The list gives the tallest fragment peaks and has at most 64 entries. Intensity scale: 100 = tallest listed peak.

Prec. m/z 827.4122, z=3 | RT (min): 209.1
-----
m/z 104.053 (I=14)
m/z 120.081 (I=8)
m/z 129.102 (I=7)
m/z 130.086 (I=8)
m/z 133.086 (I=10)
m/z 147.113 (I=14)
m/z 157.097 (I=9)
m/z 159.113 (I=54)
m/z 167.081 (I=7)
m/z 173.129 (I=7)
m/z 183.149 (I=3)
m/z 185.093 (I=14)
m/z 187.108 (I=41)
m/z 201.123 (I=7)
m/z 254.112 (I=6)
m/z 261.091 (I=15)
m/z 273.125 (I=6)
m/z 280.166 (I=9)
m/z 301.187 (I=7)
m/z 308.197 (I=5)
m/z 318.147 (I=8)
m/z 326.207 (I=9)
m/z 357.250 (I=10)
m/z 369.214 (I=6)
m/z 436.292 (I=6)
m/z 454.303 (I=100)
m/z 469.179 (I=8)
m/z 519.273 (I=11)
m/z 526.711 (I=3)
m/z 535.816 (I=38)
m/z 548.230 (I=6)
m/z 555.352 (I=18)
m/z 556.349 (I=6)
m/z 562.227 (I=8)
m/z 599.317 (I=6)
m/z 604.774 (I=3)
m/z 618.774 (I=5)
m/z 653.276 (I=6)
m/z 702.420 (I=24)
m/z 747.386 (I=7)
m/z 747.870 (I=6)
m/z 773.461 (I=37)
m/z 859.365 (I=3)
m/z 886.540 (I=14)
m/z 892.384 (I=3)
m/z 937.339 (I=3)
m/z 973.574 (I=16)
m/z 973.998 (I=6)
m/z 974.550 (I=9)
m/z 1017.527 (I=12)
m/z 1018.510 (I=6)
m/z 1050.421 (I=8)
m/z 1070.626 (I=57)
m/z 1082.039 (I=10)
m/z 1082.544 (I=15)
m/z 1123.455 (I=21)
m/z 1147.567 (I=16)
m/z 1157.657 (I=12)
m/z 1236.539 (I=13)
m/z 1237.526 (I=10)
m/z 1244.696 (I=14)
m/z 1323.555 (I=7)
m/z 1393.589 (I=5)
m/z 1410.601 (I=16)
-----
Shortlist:
* SVMESSDRC[Carbamidomethyl]ALSSPSLAFTPPIK	high, 99%
Modified residues: carbamidomethylation on C9; Molecular formula: C106H174N28O36S2; Monoisotopic mass: 2479.2087 Da; Backbone bonds with an ion: 18 of 22; Source protein: Nucleoporin NUP35 (NUP35, Q8NFH5); Residues: 247-269; Organism: Homo sapiens; Precursor neutral mass: 2479.215 Da; Residues whose order the peaks leave open: S1-V2, S6-R8, P21-I22
Peak identities:
-----
m/z 104.053 (I=14) = imm M
m/z 120.081 (I=8) = imm F
m/z 129.102 (I=7) = y1-H2O
m/z 130.086 (I=8) = y1-NH3
m/z 133.086 (I=10) = none
m/z 147.113 (I=14) = y1
m/z 157.097 (I=9) = int. SP-CO
m/z 159.113 (I=54) = a2
m/z 167.081 (I=7) = int. SP-H2O
m/z 173.129 (I=7) = int. LS-CO
m/z 183.149 (I=3) = none
m/z 185.093 (I=14) = int. SP
m/z 187.108 (I=41) = b2
m/z 201.123 (I=7) = int. LS
m/z 254.112 (I=6) = none
m/z 261.091 (I=15) = int. ME
m/z 273.125 (I=6) = none
m/z 280.166 (I=9) = none
m/z 301.187 (I=7) = none
m/z 308.197 (I=5) = int. PPI
m/z 318.147 (I=8) = b3
m/z 326.207 (I=9) = none
m/z 357.250 (I=10) = y3
m/z 369.214 (I=6) = int. PSLA
m/z 436.292 (I=6) = y4-H2O
m/z 454.303 (I=100) = y4
m/z 469.179 (I=8) = none
m/z 519.273 (I=11) = none
m/z 526.711 (I=3) = b9²⁺
m/z 535.816 (I=38) = y10²⁺
m/z 548.230 (I=6) = none
m/z 555.352 (I=18) = y5
m/z 556.349 (I=6) = none
m/z 562.227 (I=8) = b10²⁺
m/z 599.317 (I=6) = none
m/z 604.774 (I=3) = none
m/z 618.774 (I=5) = b11²⁺
m/z 653.276 (I=6) = b12-H2O²⁺
m/z 702.420 (I=24) = y6
m/z 747.386 (I=7) = none
m/z 747.870 (I=6) = none
m/z 773.461 (I=37) = y7
m/z 859.365 (I=3) = none
m/z 886.540 (I=14) = y8
m/z 892.384 (I=3) = b8
m/z 937.339 (I=3) = none
m/z 973.574 (I=16) = y9
m/z 973.998 (I=6) = y18²⁺
m/z 974.550 (I=9) = none
m/z 1017.527 (I=12) = y19²⁺
m/z 1018.510 (I=6) = none
m/z 1050.421 (I=8) = none
m/z 1070.626 (I=57) = y10
m/z 1082.039 (I=10) = y20²⁺
m/z 1082.544 (I=15) = y20²⁺ 13C
m/z 1123.455 (I=21) = b10
m/z 1147.567 (I=16) = y21²⁺
m/z 1157.657 (I=12) = y11
m/z 1236.539 (I=13) = b11
m/z 1237.526 (I=10) = none
m/z 1244.696 (I=14) = y12
m/z 1323.555 (I=7) = b12
m/z 1393.589 (I=5) = b13-NH3
m/z 1410.601 (I=16) = b13
-----

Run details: organism=Homo sapiens. Conditions of this sample: material: colorectal tissue, microdissected cells (FFPE); clinical group: adenoma. Digestion: trypsin. Fragmentation: HCD.